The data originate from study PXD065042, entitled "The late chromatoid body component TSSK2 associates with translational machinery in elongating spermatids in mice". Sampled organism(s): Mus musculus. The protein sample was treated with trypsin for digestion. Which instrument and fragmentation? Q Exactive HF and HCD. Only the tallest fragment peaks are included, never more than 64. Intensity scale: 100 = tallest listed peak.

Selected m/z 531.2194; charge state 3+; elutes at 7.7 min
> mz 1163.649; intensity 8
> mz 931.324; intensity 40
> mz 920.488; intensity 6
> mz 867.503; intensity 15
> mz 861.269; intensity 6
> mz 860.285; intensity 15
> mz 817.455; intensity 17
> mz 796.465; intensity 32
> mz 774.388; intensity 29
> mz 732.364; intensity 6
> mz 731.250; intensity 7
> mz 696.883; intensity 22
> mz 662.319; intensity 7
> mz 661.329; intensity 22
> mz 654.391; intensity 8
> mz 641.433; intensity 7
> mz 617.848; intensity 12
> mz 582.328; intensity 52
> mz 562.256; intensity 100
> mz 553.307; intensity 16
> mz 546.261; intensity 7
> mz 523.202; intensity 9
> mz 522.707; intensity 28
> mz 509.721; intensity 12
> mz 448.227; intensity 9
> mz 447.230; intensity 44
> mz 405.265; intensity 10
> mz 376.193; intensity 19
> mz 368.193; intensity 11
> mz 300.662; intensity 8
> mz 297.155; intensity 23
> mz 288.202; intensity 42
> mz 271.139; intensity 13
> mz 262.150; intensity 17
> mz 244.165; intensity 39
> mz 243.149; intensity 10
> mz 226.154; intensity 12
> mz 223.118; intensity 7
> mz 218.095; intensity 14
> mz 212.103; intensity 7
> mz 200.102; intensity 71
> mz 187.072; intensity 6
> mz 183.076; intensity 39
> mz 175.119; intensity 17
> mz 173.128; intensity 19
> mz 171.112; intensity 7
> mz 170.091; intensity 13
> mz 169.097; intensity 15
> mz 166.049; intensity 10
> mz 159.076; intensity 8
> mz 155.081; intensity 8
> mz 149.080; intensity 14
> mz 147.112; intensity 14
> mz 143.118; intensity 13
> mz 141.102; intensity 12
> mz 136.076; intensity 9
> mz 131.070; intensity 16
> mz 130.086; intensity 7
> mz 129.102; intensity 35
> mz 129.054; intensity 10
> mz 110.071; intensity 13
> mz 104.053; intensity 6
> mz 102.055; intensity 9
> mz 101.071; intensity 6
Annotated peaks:
* 101.071 = imm. Q
* 102.055 = imm. E
* 104.053 = imm. M
* 175.119 = y1
* 288.202 = y2
* 732.364 = y6
* 860.285 = b7
Match: (pyro)-QEIDM(ox)EDEEADLR, probability 0.90
Molecular formula: C63H98N16O30S
Calculated mass: 1590.6355 Da
Mass error: +0.5 ppm
Bond coverage: 3 of 12
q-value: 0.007
Source protein: Ataxin-3 (Atxn3, Q9CVD2)
Position in protein: 238-250
Species: Mus musculus
Measured neutral mass: 1590.636 Da
Order taken from the database: Q1-D7, E8-D11
Probable co-eluting peptide: AQASAPAQAPKGAQAPK/3 at m/z 531.29, with y1 147.112, b2 200.102, y2 244.165, b3 271.139, y8 796.465, y9 867.503, y12 1163.649